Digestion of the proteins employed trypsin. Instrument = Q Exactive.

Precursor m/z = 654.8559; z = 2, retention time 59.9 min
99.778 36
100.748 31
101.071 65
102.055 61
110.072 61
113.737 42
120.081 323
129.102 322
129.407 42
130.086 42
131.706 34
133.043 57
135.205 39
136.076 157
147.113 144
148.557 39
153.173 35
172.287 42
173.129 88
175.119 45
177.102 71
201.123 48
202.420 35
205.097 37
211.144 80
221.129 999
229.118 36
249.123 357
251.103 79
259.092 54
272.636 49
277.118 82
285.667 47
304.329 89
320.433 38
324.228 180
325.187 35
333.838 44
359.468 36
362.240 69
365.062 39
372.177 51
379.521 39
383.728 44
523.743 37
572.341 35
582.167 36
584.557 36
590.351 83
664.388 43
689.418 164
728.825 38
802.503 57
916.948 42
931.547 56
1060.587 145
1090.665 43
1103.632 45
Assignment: TFEEIVLDSKK, probability 99%
Theoretical neutral mass: 1307.6973 Da | Precursor error: -0.0 ppm | Share of listed intensity explained: 60% | Order not shown by the fragments: T1-F2, L7-D8, S9-K10
Peak annotations:
99.778 36 unknown
100.748 31 unknown
101.071 65 unknown
102.055 61 Imm-E
110.072 61 unknown
113.737 42 unknown
120.081 323 Imm-F
129.102 322 y1-H2O
129.407 42 unknown
130.086 42 y1-NH3
131.706 34 unknown
133.043 57 unknown
135.205 39 unknown
136.076 157 unknown
147.113 144 y1
148.557 39 unknown
153.173 35 unknown
172.287 42 unknown
173.129 88 unknown
175.119 45 unknown
177.102 71 unknown
201.123 48 internal LD-CO
202.420 35 unknown
205.097 37 unknown
211.144 80 unknown
221.129 999 a2
229.118 36 internal LD
249.123 357 b2
251.103 79 unknown
259.092 54 internal EE
272.636 49 unknown
277.118 82 internal FE
285.667 47 unknown
304.329 89 unknown
320.433 38 unknown
324.228 180 unknown
325.187 35 unknown
333.838 44 unknown
359.468 36 unknown
362.240 69 y3
365.062 39 unknown
372.177 51 internal EEI
379.521 39 unknown
383.728 44 unknown
523.743 37 unknown
572.341 35 y5-H2O
582.167 36 unknown
584.557 36 unknown
590.351 83 y5
664.388 43 unknown
689.418 164 y6
728.825 38 unknown
802.503 57 y7
916.948 42 unknown
931.547 56 y8
1060.587 145 y9
1090.665 43 unknown
1103.632 45 unknown